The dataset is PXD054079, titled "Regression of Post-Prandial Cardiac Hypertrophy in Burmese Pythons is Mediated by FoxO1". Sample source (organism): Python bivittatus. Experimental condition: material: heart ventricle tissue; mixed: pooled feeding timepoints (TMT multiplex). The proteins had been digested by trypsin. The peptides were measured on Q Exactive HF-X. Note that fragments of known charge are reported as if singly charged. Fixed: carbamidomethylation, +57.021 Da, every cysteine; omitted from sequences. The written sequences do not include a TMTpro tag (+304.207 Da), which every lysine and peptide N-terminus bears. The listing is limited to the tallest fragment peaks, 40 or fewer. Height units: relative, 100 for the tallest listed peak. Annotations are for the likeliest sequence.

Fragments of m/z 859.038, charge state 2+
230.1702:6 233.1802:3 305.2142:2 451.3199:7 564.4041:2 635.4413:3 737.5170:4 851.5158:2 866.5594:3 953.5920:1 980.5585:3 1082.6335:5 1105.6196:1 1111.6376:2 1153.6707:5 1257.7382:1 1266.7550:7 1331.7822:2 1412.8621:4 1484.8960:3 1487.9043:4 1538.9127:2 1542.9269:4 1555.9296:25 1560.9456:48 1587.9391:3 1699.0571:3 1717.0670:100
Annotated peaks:
451.32: y1 +K
564.40: y2 +L
635.44: y3 +A
851.52: y5 +SE
980.56: y6 +E
737.52: b1 +K
866.56: b2 +E
953.59: b3 +S
1082.63: b4 +E
1153.67: b5 +A
1266.76: b6 +L
1717.07: parent
305.21: whole tag
Match: KESEALK - secure, 99%
Chemical formula: C58[13C]21H136N12[15N]6O22
Monoisotopic mass: 1716.0603 Da
Source protein: Catenin alpha-3 (CTNNA3, A0A9F2R4X3)
Residues: 97-103
Observed mass: 1716.061 Da